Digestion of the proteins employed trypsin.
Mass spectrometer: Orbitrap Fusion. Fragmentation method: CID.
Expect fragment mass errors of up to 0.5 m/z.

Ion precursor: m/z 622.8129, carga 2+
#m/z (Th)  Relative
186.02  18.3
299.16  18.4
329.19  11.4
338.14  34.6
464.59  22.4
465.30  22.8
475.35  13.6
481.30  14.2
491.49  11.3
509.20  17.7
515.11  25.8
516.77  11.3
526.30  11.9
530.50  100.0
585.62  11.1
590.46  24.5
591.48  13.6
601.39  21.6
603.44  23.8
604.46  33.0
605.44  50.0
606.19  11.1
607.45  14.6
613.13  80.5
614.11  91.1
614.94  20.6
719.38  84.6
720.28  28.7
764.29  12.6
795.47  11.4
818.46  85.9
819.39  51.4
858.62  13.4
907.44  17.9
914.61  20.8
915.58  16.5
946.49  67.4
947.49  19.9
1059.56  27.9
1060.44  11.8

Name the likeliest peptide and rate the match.
GQIQVDEHYR
ID confidence: secure
Lower-ranked matches: none close

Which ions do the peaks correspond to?
y8++ at 530.50, prec-H2O++ at 614.11, y6 at 818.46, y5 at 719.38, y7 at 946.49, y6 M+1 at 819.39, y2 at 338.14, y4 at 604.46, y5 M+1 at 720.28, y8 at 1059.56, y7 M+1 at 947.49, b3 at 299.16, b2 at 186.02, b8 at 907.44, y3 at 475.35, b5 at 526.30, y8 M+1 at 1060.44